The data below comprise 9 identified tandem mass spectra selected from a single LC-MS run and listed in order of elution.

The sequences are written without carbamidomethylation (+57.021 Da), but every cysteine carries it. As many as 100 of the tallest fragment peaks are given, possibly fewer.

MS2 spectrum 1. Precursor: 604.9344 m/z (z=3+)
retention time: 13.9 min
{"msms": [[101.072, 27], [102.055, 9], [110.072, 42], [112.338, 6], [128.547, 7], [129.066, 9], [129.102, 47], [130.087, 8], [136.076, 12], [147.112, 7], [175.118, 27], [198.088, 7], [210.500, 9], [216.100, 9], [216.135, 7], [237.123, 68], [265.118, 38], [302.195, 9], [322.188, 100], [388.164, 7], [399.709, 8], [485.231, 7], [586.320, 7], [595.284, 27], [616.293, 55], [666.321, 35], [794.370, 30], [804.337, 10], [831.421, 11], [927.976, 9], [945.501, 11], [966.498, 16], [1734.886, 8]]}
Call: SYHGGTSNSQQATGDFR [highly likely, 90%]
Identified fragments: 175.118 is y1, 322.188 is y2, 595.284 is y5, 666.321 is y6, 794.370 is y7, 388.164 is b3, 804.337 is b8, 198.088 is internal-SQ-H2O, 216.100 is internal-SQ, 101.072 is immonium Q, 110.072 is immonium H, 136.076 is immonium Y

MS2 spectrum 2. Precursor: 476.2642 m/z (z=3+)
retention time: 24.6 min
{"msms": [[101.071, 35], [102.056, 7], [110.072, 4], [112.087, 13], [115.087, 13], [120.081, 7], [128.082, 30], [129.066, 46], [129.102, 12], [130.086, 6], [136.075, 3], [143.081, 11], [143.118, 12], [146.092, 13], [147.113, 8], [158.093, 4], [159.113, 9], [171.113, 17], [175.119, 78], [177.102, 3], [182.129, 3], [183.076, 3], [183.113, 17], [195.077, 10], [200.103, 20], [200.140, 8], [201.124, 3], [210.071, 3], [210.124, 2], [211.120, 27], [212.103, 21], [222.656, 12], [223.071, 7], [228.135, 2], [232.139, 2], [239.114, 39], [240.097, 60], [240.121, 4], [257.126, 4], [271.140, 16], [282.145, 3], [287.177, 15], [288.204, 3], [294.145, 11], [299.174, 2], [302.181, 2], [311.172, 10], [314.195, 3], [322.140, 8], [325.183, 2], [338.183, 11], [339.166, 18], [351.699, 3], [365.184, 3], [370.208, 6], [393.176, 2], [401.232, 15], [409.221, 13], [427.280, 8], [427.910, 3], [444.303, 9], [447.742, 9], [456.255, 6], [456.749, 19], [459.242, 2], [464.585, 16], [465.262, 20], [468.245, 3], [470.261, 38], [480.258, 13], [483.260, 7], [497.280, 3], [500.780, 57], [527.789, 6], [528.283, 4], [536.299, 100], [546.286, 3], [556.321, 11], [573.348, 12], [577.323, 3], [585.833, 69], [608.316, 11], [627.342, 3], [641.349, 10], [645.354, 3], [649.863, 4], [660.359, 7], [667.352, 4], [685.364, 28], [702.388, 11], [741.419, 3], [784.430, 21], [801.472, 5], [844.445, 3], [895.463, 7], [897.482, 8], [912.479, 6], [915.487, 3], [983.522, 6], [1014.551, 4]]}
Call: QQVAAQVEELRR [almost certain, 99%]
Identified fragments: 175.119 is y1, 444.303 is y3, 222.656 is y3++, 573.348 is y4, 287.177 is y4++, 702.388 is y5, 351.699 is y5++, 401.232 is y6++, 465.262 is y7++, 500.780 is y8++, 536.299 is y9++, 585.833 is y10++, 649.863 is y11++, 257.126 is b2, 158.093 is y1-NH3, 314.195 is y2-NH3, 427.280 is y3-NH3, 556.321 is y4-NH3, 685.364 is y5-NH3, 784.430 is y6-NH3, 456.255 is y7-H2O++, 456.749 is y7-NH3++, 983.522 is y8-NH3, 527.789 is y9-NH3++, 577.323 is y10-NH3++, 641.349 is y11-NH3++, 239.114 is b2-H2O, 240.097 is b2-NH3, 338.183 is b3-H2O, 339.166 is b3-NH3, 409.221 is b4-H2O, 480.258 is b5-H2O, 608.316 is b6-H2O, 101.071 is a1, 470.261 is p-H2O+++, 115.087 is internal-AA-CO, 143.081 is internal-AA, 143.118 is internal-VA-CO, 171.113 is internal-VA, 200.103 is internal-AQ, 200.140 is internal-QV-CO, 228.135 is internal-QV, 271.140 is internal-AAQ, 299.174 is internal-QVA, 370.208 is internal-QVAA, 102.056 is immonium E, 112.087 is immonium R-NH3

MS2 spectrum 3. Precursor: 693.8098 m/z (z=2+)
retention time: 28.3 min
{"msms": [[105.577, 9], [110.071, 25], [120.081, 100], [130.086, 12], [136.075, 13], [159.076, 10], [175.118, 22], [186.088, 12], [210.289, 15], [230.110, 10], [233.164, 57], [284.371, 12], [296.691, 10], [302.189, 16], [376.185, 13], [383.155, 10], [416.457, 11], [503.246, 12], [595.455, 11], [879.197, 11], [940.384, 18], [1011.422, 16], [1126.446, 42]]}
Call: FIDACYANQER [highly likely, 90%]
Identified fragments: 175.118 is y1, 940.384 is y7, 1011.422 is y8, 1126.446 is y9, 376.185 is b3, 233.164 is a2, 120.081 is immonium F, 136.075 is immonium Y

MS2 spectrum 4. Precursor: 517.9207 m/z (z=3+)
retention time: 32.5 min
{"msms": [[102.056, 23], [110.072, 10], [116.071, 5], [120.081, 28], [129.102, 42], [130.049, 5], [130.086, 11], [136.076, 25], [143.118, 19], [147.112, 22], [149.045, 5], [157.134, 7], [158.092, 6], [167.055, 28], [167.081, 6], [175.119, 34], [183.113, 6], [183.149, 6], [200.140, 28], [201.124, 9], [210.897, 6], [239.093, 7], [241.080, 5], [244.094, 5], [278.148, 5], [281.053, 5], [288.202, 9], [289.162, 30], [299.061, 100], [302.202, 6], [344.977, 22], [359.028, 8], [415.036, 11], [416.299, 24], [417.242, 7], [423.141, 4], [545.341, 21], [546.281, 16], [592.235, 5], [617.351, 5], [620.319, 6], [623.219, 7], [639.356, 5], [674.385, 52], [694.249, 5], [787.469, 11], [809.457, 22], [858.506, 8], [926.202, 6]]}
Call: M(ox)M(ox)QAEAAIEELRK [almost certain, 99%]
Identified fragments: 147.112 is y1, 416.299 is y3, 545.341 is y4, 674.385 is y5, 787.469 is y6, 858.506 is y7, 423.141 is b3, 623.219 is b5, 694.249 is b6, 129.102 is y1-H2O, 130.086 is y1-NH3, 200.140 is y3-NH3++, 102.056 is immonium E

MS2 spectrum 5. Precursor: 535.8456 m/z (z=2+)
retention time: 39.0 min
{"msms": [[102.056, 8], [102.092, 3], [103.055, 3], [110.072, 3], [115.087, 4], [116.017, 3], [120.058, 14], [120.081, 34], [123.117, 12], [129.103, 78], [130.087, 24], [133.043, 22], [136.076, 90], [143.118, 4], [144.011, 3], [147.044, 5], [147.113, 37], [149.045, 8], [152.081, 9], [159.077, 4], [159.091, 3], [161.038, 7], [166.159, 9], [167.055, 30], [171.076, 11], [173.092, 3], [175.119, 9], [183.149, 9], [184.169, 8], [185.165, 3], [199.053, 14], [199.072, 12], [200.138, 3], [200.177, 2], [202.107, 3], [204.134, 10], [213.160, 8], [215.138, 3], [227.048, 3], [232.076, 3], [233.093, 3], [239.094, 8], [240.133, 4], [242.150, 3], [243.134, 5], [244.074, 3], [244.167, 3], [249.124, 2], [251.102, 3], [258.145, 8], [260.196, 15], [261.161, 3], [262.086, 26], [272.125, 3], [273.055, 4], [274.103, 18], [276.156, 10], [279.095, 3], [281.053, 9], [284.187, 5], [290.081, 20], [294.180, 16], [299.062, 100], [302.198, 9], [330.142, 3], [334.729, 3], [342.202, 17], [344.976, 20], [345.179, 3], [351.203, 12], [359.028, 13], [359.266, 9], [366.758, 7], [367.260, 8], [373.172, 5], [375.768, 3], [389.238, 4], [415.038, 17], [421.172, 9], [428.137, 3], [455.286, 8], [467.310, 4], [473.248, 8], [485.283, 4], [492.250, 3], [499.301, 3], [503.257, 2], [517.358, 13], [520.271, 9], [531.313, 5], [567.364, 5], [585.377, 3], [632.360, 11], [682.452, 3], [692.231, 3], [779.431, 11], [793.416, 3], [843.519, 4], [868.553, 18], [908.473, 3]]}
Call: KVLEVLIEK [highly likely, 90%]
Identified fragments: 147.113 is y1, 276.156 is y2, 389.238 is y3, 843.519 is y7, 682.452 is b6, 129.103 is y1-H2O, 130.087 is y1-NH3, 258.145 is y2-H2O, 200.177 is a2, 102.056 is immonium E
Another precursor seems to contribute: CEFTGDVLK (2+, m/z 534.76): 260.196 is y2, 290.081 is b2, 359.266 is y3, 531.313 is y5, 632.360 is y6, 779.431 is y7, 908.473 is y8

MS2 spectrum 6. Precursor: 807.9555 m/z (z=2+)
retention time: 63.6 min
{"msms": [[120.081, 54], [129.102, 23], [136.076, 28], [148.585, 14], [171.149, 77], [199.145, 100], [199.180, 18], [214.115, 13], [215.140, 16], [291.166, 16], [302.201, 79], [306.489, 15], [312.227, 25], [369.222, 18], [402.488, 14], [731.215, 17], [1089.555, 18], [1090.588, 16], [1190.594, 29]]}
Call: VVLITGGNTGLGLESGK [highly likely, 90%]
Identified fragments: 291.166 is y3, 1089.555 is y12, 1190.594 is y13, 199.145 is b2, 312.227 is b3, 129.102 is y1-H2O, 171.149 is a2, 215.140 is internal-IT

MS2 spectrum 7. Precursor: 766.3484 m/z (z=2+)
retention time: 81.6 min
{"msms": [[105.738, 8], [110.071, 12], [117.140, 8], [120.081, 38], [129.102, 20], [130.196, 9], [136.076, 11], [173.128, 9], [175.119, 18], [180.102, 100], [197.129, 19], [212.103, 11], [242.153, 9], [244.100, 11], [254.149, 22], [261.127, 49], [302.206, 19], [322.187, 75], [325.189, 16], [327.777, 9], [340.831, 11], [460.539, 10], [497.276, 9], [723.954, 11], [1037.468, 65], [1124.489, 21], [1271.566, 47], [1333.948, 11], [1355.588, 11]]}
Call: IM(ox)FSPWTESDFR [highly likely, 90%]
Identified fragments: 175.119 is y1, 322.187 is y2, 1037.468 is y8, 1271.566 is y10, 261.127 is b2, 197.129 is b2-CH4SO, 120.081 is immonium F

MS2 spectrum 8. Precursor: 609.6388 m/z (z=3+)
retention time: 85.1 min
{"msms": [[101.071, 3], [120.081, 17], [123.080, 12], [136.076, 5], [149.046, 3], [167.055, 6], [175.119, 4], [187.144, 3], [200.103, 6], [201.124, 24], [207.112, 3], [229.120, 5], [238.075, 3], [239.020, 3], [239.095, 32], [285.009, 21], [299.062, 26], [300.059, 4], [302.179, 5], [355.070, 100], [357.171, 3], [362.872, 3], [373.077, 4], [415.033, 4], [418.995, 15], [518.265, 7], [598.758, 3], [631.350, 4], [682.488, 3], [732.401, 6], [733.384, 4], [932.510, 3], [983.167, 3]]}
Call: DLAQYASFAQTLQQSR [highly likely, 90%]
Identified fragments: 175.119 is y1, 518.265 is y4, 631.350 is y5, 732.401 is y6, 229.120 is b2, 201.124 is a2, 101.071 is immonium Q, 120.081 is immonium F, 136.076 is immonium Y

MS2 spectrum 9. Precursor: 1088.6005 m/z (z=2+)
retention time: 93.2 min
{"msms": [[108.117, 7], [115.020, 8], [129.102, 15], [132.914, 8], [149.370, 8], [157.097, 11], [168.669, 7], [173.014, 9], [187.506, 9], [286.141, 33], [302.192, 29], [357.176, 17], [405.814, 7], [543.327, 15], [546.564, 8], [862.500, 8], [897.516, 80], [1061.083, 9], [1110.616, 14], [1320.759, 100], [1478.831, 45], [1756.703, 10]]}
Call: GVEAIDLGTPINVPVGTPTLGR [highly likely, 90%]
Identified fragments: 543.327 is y5, 897.516 is y9, 1110.616 is y11, 1320.759 is y13, 1478.831 is y15, 157.097 is b2, 286.141 is b3, 357.176 is b4, 129.102 is a2

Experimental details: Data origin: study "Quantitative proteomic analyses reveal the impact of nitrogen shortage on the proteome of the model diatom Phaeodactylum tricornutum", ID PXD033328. The origin of the sample is Phaeodactylum tricornutum. Conditions of this sample: strain: Pt1 CCMP2561; material: cells; time: 7 days. The peptides result from digestion with trypsin. Instrument and fragmentation method: Q Exactive HF, HCD.